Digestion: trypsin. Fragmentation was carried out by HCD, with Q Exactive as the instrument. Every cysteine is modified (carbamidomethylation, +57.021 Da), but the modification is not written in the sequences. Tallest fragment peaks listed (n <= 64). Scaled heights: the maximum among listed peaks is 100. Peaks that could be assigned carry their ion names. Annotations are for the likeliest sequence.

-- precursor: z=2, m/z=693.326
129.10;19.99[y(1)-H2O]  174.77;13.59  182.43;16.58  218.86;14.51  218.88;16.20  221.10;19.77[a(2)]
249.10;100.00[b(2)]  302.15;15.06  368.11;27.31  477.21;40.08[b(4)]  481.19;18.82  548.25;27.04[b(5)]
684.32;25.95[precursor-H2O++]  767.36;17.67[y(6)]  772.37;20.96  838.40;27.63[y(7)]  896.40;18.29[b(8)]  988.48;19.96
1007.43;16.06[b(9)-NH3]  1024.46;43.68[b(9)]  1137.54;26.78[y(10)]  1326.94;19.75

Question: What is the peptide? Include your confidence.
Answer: [-17.0265]-QHLDAANYQQSK
Conf.: 99%

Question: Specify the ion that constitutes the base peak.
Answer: m/z 249.10 is assigned as b(2), that is, the first 2 residues (QH), charge 1+.

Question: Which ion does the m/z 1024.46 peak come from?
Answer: The ion observed at m/z 1024.46 is b(9). It represents the first 9 residues (QHLDAANYQ), charge 1+.

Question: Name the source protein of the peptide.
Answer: Eukaryotic translation initiation factor 3 subunit A (RPG1, P38249), residues 208 to 219.